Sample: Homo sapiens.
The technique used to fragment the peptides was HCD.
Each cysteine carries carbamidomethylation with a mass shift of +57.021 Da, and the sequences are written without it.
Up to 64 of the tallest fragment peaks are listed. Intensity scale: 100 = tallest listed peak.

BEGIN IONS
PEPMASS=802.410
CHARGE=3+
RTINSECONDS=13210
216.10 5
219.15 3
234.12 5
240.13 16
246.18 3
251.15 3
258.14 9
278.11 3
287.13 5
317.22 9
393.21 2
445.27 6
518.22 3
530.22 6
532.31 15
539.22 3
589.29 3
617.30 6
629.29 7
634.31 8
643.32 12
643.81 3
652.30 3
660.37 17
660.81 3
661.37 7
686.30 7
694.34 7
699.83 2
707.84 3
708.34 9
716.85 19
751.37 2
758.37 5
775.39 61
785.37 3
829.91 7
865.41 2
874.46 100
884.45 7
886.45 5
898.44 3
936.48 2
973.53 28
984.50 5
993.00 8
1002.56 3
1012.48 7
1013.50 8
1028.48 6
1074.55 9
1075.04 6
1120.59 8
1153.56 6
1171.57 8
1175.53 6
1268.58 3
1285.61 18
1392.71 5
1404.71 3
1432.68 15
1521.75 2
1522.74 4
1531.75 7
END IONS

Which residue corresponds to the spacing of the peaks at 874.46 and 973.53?
The residue mass of valine (V) is 99.07, which matches the gap of 99.07.

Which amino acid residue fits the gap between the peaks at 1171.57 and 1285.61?
Gap: 114.04 | Match: asparagine (N) | Residue mass: 114.04

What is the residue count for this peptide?
The peptide has 22 residues.

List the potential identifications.
GSLYNVLHEGTNFVVDQSQAVK
How sure: 99%

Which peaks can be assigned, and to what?
216.10 -> internal-TN, 240.13 -> b(3)-H2O, 246.18 -> y(2), 251.15 -> internal-LH, 258.14 -> b(3), 278.11 -> internal-YN, 287.13 -> internal-SQA, 317.22 -> y(3), 445.27 -> y(4), 518.22 -> b(5)-NH3, 532.31 -> y(5), 617.30 -> b(6)-NH3, 634.31 -> b(6), 660.37 -> y(6), 707.84 -> b(13)-H2O++, 708.34 -> b(13)-NH3++, 716.85 -> b(13)++, 758.37 -> y(7)-NH3, 775.39 -> y(7), 829.91 -> y(15)++, 874.46 -> y(8), 886.45 -> y(16)++, 973.53 -> y(9), 984.50 -> y(18)-NH3++, 993.00 -> y(18)++, 1013.50 -> b(9), 1120.59 -> y(10), 1153.56 -> b(11)-H2O, 1171.57 -> b(11), 1268.58 -> b(12)-NH3, 1285.61 -> b(12), 1392.71 -> y(13), 1432.68 -> b(13), 1521.75 -> y(14), 1531.75 -> b(14)

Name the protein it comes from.
Scaffold protein ILK (ILK, Q13418), residues 275 to 296.

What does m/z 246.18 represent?
That's y(2) at m/z 246.18, in other words the last 2 residues (VK), charge 1+.

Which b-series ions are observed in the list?
b3, b6, b9, b11, b12, b13 and b14.

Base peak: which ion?
The m/z 874.46 peak is y(8), meaning the last 8 residues (VDQSQAVK), charge 1+.